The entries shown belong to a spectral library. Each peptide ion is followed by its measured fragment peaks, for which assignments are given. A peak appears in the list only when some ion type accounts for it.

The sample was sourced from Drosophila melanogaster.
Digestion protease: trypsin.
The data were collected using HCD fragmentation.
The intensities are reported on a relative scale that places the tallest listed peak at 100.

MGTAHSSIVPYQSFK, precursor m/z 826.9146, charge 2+
<pre>
101.072(12) (imm. Q)
110.072(27) (imm. H)
120.081(90) (imm. F)
129.103(19) (y1-H2O)
130.087(12) (y1-NH3)
147.113(27) (y1)
225.099(9) (HS internal)
290.118(8) (b3)
294.182(13) (y2)
381.216(23) (y3)
389.185(15) (PYQ internal)
470.218(20) (a5)
476.218(12) (PYQS internal)
491.260(8) (y4-H2O)
492.249(8) (y4-NH3)
498.216(26) (b5)
509.273(10) (y4)
557.255(11) (a6)
585.245(17) (b6)
646.835(11) (y11++)
654.269(8) (b7-H2O)
767.354(16) (b8-H2O)
769.392(100) (y6)
785.365(22) (b8)
866.423(15) (b9-H2O)
868.462(20) (y7)
884.433(57) (b9)
1068.579(20) (y9)
1155.611(39) (y10)
</pre>
Certainty: 0.99

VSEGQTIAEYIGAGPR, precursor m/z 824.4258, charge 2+
<pre>
101.072(13) (imm. Q)
102.056(15) (imm. E)
136.076(43) (imm. Y)
175.120(27) (y1)
226.120(14) (AGP internal)
242.152(10) (IGA internal)
274.104(11) (SEG internal)
402.163(15) (SEGQ internal)
457.254(13) (y5)
570.338(16) (y6)
733.402(37) (y7)
862.447(44) (y8)
933.485(100) (y9)
1046.571(32) (y10)
1147.622(45) (y11)
1332.700(15) (y13)
</pre>
Certainty: 0.99

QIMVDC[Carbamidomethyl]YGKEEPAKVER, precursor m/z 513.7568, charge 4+
<pre>
101.072(16) (a1)
102.056(40) (imm. E)
104.054(89) (imm. M)
133.044(28) (imm. C(cam))
136.076(100) (imm. Y)
175.120(63) (y1)
214.156(45) (a2)
224.140(22) (b2-H2O)
350.213(41) (y6++)
403.232(42) (y3)
527.584(16) (y13+++)
531.328(35) (y4)
569.277(17) (b5-H2O)
571.815(35) (y10++)
602.364(22) (y5)
653.349(31) (y11++)
699.417(70) (y6)
733.366(31) (y12++)
790.876(34) (y13++)
828.463(17) (y7)
957.502(26) (y8)
</pre>
Certainty: 0.99

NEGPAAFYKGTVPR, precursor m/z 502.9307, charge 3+
<pre>
102.056(42) (imm. E)
120.082(66) (imm. F)
136.076(69) (imm. Y)
175.120(100) (y1)
216.099(35) (a2)
226.083(22) (b2-H2O)
244.094(28) (b2)
519.791(17) (y9++)
529.311(60) (y5)
632.348(24) (y12++)
657.407(30) (y6)
820.473(35) (y7)
967.542(27) (y8)
</pre>
Certainty: 0.99